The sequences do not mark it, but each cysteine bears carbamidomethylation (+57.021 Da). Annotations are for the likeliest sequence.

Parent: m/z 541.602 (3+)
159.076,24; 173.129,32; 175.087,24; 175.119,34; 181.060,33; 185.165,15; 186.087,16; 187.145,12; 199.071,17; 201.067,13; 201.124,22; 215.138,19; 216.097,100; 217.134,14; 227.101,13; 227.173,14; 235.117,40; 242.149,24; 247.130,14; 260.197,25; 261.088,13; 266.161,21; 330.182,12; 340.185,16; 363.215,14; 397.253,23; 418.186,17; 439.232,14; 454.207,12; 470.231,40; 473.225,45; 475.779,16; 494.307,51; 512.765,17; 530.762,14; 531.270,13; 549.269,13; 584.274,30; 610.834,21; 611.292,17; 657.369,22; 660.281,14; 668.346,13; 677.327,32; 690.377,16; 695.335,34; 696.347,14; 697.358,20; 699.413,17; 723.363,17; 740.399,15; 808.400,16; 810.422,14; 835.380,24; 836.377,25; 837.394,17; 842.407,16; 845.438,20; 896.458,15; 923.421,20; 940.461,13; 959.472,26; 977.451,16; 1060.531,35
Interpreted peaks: 199.071: b2-NH3; 216.097: b2; 260.197: y2; 363.215: internal-PHK; 397.253: y3; 494.307: y4; 530.762: y9 2+; 657.369: y5; 835.380: b8; 836.377: b8 13C; 845.438: y7; 959.472: y8; 1060.531: y9
Candidates:
1) SQFSLTNGMYPHKL, 99%
PTMs: none
Chemical formula: C73H111N19O21S
Calculated mass: 1621.7923 Da
Bond coverage: 9 of 13
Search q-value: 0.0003
Measured neutral mass: 1621.784 Da
Termini: one end was not made by the enzyme
Order not shown by the fragments: S1-Q2, F3-L5, K13-L14

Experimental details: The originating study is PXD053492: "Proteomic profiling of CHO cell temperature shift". The sample is from Cricetulus griseus. Sample conditions: strain: CHO-K1 (monoclonal antibody producing); material: cells; medium: SFM-II; treatment: 37 °C (no shift). Digestion: trypsin. Peptides were fragmented with HCD and the spectra were recorded on Orbitrap Eclipse.